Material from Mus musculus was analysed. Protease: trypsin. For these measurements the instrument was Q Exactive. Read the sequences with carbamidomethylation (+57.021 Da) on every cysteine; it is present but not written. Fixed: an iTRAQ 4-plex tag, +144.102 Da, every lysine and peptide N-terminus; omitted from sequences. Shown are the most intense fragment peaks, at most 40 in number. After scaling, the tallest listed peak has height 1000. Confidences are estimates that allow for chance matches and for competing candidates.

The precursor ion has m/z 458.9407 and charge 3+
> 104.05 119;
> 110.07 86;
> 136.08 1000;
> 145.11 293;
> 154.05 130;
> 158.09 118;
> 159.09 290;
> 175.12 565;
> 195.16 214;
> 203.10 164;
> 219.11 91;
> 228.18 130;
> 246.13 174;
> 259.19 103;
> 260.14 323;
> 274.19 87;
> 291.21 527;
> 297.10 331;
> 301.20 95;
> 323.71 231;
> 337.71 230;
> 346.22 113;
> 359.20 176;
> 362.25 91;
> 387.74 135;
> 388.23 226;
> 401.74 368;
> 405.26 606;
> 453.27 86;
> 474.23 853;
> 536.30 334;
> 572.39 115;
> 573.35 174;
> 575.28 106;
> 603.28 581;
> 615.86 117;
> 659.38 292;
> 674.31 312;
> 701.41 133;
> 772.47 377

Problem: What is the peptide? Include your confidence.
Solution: KQEQLWVR
Assignment confidence: 0.99

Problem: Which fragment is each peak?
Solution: 145.11 whole tag, 158.09 y1-17, 159.09 Imm-W, 175.12 y1, 274.19 y2, 337.71 b3(2+), 401.74 b4(2+), 453.27 parent-17(3+), 573.35 y4, 701.41 y5

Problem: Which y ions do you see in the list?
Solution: y1, y2, y4 and y5.

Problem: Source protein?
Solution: RING-type E3 ubiquitin transferase (Marchf10, E9PX79), residues 46 to 53.